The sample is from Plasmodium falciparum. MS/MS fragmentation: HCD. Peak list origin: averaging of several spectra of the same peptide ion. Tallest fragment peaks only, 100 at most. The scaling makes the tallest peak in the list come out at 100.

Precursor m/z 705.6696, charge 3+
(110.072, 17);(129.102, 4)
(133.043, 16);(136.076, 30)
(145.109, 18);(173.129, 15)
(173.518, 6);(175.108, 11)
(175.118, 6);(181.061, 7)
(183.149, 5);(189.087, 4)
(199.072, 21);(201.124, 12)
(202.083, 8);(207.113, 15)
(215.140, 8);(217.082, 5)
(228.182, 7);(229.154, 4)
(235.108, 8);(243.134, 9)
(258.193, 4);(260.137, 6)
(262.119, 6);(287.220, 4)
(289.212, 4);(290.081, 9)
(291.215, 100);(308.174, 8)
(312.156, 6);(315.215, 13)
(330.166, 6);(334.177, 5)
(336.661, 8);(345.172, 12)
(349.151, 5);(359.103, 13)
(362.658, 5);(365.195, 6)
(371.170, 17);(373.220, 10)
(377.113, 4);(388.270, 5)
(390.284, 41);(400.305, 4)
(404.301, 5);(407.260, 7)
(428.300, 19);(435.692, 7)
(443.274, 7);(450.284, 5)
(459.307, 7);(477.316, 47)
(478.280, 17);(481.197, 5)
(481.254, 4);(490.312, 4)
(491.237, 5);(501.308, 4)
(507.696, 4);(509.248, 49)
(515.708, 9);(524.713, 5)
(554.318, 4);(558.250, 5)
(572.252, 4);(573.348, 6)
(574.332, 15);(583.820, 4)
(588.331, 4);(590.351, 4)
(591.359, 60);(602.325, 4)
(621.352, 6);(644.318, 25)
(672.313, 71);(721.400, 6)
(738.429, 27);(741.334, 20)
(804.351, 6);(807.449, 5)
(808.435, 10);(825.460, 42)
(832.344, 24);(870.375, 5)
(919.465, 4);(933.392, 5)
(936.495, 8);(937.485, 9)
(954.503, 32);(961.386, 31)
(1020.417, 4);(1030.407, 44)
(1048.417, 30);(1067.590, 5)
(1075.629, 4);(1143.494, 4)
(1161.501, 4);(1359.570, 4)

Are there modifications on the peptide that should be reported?
Yes, it has an iTRAQ 4-plex tag on the N-terminus, carbamidomethylation on C5 and an iTRAQ 4-plex tag on K15.

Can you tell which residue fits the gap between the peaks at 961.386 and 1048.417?
Taking the difference yields 87.031, in agreement with serine (S), residue mass 87.032.

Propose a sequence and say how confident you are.
[iTRAQ4plex]-YSNYC[Carbamidomethyl]ESLESFNSVK[iTRAQ4plex] (99%)

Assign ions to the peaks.
y1 = 291.22, y2 = 390.28, y3 = 477.32, y4 = 591.36, y5 = 738.43, y6 = 825.46, y7 = 954.50, y8 = 1067.59, b1 = 308.17, b3 = 509.25, b4 = 672.31, b5 = 832.34, b6 = 961.39, b7 = 1048.42, b8 = 1161.50, y3-H2O = 459.31, y4-H2O = 573.35, y4-NH3 = 574.33, y5-NH3 = 721.40, y6-H2O = 807.45, y6-NH3 = 808.44, y7-H2O = 936.50, y7-NH3 = 937.49, b3-H2O = 491.24, b7-H2O = 1030.41, b8-H2O = 1143.49, b10-H2O = 1359.57, a3 = 481.25, a4 = 644.32, a5 = 804.35, a6 = 933.39, a7 = 1020.42, int SL-CO = 173.13, int ES-CO = 189.09, int ES-H2O = 199.07, int SL = 201.12, int SN = 202.08, int SF-CO = 207.11, int LE-CO = 215.14, int ES = 217.08, int SF = 235.11, int LE = 243.13, int FN = 262.12, int C[Carbamidomethyl]E = 290.08, int ESL-H2O = 312.16, int ESL = 330.17, int SFN = 349.15, int C[Carbamidomethyl]ES-H2O = 359.10, int C[Carbamidomethyl]ES = 377.11, C(cam) immonium = 133.04, Y immonium = 136.08, whole tag = 145.11

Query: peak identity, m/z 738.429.
mz=738.429; ion=y5; description=the last 5 residues (FNSVK), charge 1+

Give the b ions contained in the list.
b1, b3, b4, b5, b6, b7 and b8.

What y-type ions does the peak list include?
y1, y2, y3, y4, y5, y6, y7 and y8.